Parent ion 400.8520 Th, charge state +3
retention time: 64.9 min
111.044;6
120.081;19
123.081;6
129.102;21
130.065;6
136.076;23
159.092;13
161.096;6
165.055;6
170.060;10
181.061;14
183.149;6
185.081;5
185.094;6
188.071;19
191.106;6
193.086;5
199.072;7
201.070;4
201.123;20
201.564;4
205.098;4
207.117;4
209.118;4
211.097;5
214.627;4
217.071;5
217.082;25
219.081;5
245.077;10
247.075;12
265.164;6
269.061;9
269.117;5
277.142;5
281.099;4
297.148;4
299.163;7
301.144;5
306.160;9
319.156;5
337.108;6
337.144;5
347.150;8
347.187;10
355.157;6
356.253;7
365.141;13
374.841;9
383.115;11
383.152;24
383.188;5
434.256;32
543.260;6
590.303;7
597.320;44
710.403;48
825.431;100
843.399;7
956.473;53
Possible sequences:
1. DEMDLYKRM (very strong)
Modified residues: none; Precursor mass error: +2.2 ppm; Matched intensity: 50%; Bond coverage: 7 of 8; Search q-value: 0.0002; Protein: Rab11 family-interacting protein 4 (RAB11FIP4, Q86YS3); Species: Homo sapiens; Measured neutral mass: 1199.534 Da; Residues the ladder does not order: R8-M9
Assigned peaks: {"306.160": "y2", "434.256": "y3", "597.320": "y4", "299.163": "y4^2+", "710.403": "y5", "825.431": "y6", "956.473": "y7", "543.260": "y8^2+", "245.077": "b2", "209.118": "y3-NH3^2+", "217.082": "a2", "219.081": "int MD-CO", "247.075": "int MD", "136.076": "immonium Y"}

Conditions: Sample from Homo sapiens. Experimental condition: material: primary tumor tissue (colon); clinical group: colorectal signet ring cell carcinoma; extract: HLA class I peptides (W6/32 immunoprecipitation). The workflow contained no protease digestion step. Which instrument? Orbitrap Ascend.